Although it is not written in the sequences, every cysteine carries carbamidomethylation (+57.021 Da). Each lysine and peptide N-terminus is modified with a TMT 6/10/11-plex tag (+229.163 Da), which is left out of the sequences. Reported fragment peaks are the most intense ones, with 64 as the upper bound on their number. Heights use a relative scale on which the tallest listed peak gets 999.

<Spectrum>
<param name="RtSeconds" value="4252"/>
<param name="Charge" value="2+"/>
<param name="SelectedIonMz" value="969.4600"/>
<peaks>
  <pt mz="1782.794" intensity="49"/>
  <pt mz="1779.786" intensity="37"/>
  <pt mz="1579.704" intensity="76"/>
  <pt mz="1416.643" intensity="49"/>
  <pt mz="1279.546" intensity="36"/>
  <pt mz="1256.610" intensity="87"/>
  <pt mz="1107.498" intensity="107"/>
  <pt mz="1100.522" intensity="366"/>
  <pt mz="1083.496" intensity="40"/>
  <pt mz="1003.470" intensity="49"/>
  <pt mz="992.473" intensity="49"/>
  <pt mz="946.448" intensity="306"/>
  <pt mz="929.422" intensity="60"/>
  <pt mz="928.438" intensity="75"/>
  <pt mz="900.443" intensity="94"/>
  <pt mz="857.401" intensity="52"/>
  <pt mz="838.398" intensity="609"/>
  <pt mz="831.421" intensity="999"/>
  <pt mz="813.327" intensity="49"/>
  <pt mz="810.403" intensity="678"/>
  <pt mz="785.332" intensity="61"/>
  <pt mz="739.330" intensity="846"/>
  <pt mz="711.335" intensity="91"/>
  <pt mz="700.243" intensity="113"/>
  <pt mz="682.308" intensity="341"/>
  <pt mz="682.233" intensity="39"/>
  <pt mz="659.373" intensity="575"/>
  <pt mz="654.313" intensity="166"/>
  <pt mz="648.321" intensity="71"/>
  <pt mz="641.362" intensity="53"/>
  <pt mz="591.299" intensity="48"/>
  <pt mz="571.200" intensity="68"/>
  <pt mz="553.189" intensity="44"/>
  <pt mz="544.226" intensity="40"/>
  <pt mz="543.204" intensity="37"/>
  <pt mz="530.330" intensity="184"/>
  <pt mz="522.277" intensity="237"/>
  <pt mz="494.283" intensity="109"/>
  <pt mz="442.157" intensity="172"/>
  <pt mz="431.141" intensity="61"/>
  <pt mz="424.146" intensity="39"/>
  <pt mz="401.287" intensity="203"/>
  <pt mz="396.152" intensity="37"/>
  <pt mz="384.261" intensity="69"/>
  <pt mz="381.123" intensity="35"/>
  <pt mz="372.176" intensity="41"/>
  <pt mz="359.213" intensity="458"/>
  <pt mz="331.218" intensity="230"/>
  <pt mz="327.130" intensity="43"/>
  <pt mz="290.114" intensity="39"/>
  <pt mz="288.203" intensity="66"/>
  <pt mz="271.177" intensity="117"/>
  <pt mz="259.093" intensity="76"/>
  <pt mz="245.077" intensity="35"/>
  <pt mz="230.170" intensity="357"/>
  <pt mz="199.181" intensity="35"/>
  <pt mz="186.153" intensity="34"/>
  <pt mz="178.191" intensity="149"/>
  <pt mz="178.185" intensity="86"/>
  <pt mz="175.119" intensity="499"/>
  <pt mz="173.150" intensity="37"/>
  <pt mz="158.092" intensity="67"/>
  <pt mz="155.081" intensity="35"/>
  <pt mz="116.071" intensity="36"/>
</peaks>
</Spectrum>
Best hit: EYCGVPGDGDEELLR, probability 99%
Chemical formula: C79[13C]4H129N20[15N]O30S
Calculated monoisotopic mass: 1936.9039 Da
Error: +0.8 ppm
Matched intensity: 88%
Bonds covered: 13 of 14
Observed mass: 1936.905 Da
Order not fixed by the main ion series: G9-D10
Interpreted peaks: internal PG at 155.081, y1-NH3+ at 158.092, y1+ at 175.119, intact tag at 230.170, internal DE at 245.077, internal EE at 259.093, y2-NH3+ at 271.177, y2+ at 288.203, internal PGDG at 327.130, a1+ at 331.218, b1+ at 359.213, internal EEL at 372.176, internal YCG at 381.123, y3-NH3+ at 384.261, y3+ at 401.287, internal GDEE at 431.141, internal PGDGD at 442.157, a2+ at 494.283, b2+ at 522.277, y4+ at 530.330, internal PGDGDE at 571.200, y11-H2O++ at 591.299, y5-H2O+ at 641.362, a3+ at 654.313, y5+ at 659.373, b3+ at 682.308, a4+ at 711.335, b4+ at 739.330, a5+ at 810.403, y7+ at 831.421, b5+ at 838.398, y8-H2O+ at 928.438, y8-NH3+ at 929.422, y8+ at 946.448, b7+ at 992.473, y9+ at 1003.470, y10-NH3+ at 1083.496, y10+ at 1100.522, b8+ at 1107.498, y12+ at 1256.610, b10+ at 1279.546, y13+ at 1416.643, y14+ at 1579.704

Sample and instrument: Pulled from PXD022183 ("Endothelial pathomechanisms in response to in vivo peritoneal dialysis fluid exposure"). Source organism: Homo sapiens. The digestion used trypsin. Instrument: Q Exactive; fragmentation: HCD.